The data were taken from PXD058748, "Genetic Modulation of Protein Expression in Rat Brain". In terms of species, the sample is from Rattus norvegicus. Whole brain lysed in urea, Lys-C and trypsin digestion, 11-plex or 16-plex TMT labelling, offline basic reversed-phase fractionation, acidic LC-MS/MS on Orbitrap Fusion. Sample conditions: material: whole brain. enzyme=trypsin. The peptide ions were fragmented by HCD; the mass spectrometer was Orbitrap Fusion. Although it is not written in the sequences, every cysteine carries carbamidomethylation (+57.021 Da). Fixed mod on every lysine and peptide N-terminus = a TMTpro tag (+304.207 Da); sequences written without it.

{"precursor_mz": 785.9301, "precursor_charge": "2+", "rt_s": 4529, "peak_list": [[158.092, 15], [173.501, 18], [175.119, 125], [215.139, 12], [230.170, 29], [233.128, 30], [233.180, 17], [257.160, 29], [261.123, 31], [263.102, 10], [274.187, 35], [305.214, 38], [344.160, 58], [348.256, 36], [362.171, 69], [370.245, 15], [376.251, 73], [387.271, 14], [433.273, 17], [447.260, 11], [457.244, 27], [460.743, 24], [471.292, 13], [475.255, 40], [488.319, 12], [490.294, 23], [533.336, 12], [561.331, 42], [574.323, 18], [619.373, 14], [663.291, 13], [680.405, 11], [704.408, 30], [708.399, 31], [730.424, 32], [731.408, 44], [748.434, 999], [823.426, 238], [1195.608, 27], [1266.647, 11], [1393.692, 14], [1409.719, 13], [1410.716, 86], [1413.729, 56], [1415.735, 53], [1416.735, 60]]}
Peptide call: AGGAFDPYTLVR, 99%
Molecular formula: C66[13C]7H112N16[15N]2O20
Calculated mass: 1569.8476 Da
Share of listed intensity explained: 82%
Protein: Synaptogyrin-1 (Syngr1, Q62876)
Residues: 11-22
Residues the ladder does not order: P7-Y8
Peak annotations: 175.119 = y1, 274.187 = y2, 387.271 = y3, 488.319 = y4, 748.434 = y6, 1195.608 = y11, 376.251 = b1, 433.273 = b2, 490.294 = b3, 561.331 = b4, 708.399 = b5, 823.426 = b6, 158.092 = y1-NH3, 257.160 = y2-NH3, 370.245 = y3-NH3, 471.292 = y4-NH3, 730.424 = y6-H2O, 731.408 = y6-NH3, 348.256 = a1, 533.336 = a4, 680.405 = a5, 215.139 = int. TL, 233.128 = int. PY-CO, 261.123 = int. PY, 263.102 = int. FD, 344.160 = int. PYT-H2O, 362.171 = int. PYT, 475.255 = int. PYTL, 574.323 = int. PYTLV, 305.214 = whole tag